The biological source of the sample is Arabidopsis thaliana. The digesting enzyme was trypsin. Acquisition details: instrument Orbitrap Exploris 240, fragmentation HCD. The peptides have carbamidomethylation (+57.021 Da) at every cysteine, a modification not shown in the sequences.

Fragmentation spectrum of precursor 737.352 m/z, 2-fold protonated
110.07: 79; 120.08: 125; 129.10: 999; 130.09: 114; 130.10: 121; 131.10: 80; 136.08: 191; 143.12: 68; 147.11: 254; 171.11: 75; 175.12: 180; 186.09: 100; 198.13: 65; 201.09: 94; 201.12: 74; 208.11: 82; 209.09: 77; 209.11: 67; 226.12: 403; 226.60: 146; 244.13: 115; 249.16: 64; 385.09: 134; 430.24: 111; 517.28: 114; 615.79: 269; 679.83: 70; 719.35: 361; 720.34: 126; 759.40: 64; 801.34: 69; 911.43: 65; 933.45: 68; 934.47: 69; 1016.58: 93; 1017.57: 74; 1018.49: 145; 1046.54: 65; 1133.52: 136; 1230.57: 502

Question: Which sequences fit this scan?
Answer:
* DKPDGSDEISPWK, probability 0.99

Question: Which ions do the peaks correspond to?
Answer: 129.10 is y1-H2O | 130.09 is y1-NH3 | 147.11 is y1 | 226.12 is b2-H2O | 244.13 is b2 | 430.24 is y3 | 517.28 is y4 | 615.79 is y11²⁺ | 679.83 is y12²⁺ | 759.40 is y6 | 1018.49 is y9 | 1133.52 is y10 | 1230.57 is y11

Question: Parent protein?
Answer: Nucleusenvelope protein (At2g43630, Q8VYY8), residues 83 to 95; the same sequence is also encoded elsewhere (other genes: 2).

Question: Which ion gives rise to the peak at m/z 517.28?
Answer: The ion observed at m/z 517.28 is y4. It represents the last 4 residues (SPWK), charge 1+.